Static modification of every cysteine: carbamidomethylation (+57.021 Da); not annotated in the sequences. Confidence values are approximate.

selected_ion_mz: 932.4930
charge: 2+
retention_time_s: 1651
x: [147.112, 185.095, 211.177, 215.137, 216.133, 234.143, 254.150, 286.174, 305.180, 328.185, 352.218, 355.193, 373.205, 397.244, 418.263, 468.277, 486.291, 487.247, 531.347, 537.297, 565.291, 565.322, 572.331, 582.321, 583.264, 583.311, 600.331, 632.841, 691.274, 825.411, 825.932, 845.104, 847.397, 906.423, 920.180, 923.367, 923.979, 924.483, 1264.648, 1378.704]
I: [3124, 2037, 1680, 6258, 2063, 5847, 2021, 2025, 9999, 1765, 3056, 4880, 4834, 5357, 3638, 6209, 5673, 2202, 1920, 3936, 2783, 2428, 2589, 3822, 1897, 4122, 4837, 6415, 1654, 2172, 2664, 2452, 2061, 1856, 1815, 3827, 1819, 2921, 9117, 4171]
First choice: TLASLNPESCLFIIASK
Match probability: 0.99
Also possible: none found
PTMs: only the fixed ones | Theoretical neutral mass: 1862.9812 Da | Precursor error: -5.2 ppm | Bonds covered: 10 of 16 | Measured neutral mass: 1862.971 Da | Order taken from the database: T1-L2, P7-F12
Ions assigned:
- y1, 147.112
- b2, 215.137
- y2-H2O, 216.133
- y2, 234.143
- b3, 286.174
- y3, 305.180
- b4-H2O, 355.193
- b4, 373.205
- y4, 418.263
- b5-H2O, 468.277
- b5, 486.291
- y5, 531.347
- b6-H2O, 582.321
- b6-NH3, 583.311
- b6, 600.331
- precursor-NH3++, 923.979
- precursor-NH3++ isotope, 924.483
- y11, 1264.648
- y12, 1378.704

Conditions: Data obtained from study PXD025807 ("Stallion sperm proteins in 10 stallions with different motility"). Sample from Equus caballus. Cleavage enzyme: trypsin. Fragmentation used: CID.